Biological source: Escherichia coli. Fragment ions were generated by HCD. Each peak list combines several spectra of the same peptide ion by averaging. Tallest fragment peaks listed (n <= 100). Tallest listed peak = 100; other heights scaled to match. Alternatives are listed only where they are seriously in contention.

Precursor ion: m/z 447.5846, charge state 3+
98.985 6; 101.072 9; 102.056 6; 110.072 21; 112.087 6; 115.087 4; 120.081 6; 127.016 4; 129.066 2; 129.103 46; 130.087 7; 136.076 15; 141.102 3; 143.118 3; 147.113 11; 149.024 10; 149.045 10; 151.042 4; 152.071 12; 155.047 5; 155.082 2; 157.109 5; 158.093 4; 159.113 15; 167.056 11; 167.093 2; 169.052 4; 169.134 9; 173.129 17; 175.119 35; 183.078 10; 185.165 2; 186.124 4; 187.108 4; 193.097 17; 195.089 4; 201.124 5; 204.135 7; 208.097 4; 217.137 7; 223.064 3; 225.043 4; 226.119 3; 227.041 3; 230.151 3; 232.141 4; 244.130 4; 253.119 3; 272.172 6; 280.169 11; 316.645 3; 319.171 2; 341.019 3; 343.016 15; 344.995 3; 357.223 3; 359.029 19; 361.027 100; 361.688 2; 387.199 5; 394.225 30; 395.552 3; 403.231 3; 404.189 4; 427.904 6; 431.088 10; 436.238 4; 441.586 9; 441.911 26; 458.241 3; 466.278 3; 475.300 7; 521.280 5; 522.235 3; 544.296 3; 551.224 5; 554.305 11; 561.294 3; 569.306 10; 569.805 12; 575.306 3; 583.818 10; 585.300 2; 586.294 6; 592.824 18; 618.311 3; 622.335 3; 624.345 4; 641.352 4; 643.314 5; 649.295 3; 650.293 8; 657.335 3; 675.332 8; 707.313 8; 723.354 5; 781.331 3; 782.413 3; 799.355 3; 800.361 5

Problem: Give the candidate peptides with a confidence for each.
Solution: RPGKDLDRIDR, near certain, 99%

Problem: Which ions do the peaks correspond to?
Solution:
112.087,imm(R-NH3)
157.109,y1-H2O
158.093,y1-NH3
175.119,y1
280.169,y4²⁺
394.225,y6²⁺
395.552,y10³⁺
403.231,y3
441.586,precursor-H2O³⁺
441.911,precursor-NH3³⁺
544.296,y9²⁺
554.305,b5
575.306,b10-NH3²⁺
583.818,b10²⁺
592.824,y10²⁺
657.335,y5-NH3
782.413,b7